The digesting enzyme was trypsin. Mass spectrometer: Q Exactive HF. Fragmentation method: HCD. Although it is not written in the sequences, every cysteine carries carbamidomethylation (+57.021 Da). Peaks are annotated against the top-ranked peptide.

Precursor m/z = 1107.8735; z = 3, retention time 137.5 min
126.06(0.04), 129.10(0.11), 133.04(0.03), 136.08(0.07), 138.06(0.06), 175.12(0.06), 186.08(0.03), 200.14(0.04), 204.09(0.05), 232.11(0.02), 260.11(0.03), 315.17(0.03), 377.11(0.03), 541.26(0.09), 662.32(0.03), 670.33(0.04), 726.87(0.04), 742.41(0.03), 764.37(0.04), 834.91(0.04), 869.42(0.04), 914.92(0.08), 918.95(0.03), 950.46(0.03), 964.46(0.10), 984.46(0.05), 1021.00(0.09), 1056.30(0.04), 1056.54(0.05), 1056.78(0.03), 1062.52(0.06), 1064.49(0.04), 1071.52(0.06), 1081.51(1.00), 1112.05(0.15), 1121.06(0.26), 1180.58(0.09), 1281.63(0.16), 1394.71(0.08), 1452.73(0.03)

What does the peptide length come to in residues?
Number of residues: 29.

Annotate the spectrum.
{"immonium C(cam)": 133.04, "immonium Y": 136.08, "y1": 175.12, "b2": 200.14, "int(CV-CO)": 232.11, "int(CV)": 260.11, "b3": 315.17, "int(SEC)": 377.11, "y9++": 541.26, "b6": 662.32, "b12++": 670.33, "b13++": 726.87, "y6": 764.37, "b15++": 834.91, "b16++": 914.92, "b17++": 964.46, "y8": 984.46, "b18++": 1021.00, "b19-H2O++": 1062.52, "y9-NH3": 1064.49, "b19++": 1071.52, "y9": 1081.51, "b20-H2O++": 1112.05, "b20++": 1121.06, "y10": 1180.58, "y11": 1281.63, "y12": 1394.71, "b13": 1452.73}

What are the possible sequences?
AKDFAEINHGQQISECVITVPGYFNQAER
Certainty: almost certain
Alternatives: n/a